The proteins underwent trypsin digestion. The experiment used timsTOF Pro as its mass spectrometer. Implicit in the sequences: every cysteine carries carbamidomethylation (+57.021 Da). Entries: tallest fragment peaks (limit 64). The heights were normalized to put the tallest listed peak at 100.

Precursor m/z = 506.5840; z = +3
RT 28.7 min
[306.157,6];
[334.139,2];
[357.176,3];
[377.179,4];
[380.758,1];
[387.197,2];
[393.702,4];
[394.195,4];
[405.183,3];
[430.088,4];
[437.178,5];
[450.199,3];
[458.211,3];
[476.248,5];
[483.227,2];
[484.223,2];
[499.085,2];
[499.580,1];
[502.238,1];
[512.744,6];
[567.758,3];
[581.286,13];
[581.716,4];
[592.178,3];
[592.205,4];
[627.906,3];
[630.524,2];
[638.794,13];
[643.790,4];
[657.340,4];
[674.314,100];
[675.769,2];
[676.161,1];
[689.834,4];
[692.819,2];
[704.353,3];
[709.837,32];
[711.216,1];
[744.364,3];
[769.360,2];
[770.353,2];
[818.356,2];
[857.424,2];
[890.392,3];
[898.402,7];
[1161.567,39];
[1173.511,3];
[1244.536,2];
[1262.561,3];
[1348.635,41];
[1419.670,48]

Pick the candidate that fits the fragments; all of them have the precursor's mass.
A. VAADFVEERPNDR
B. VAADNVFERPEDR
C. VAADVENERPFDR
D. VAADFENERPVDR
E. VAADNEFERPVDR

A

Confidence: 0.99
What each peak is: [(657.340, "y5"), (393.702, "y6 2+"), (458.211, "y7 2+"), (1161.567, "y9"), (581.286, "y9 2+"), (638.794, "y10 2+"), (674.314, "y11 2+"), (709.837, "y12 2+"), (357.176, "b4"), (483.227, "y4-H2O"), (484.223, "y4-NH3"), (769.360, "y6-NH3"), (898.402, "y7-NH3"), (334.139, "int(ADF)")]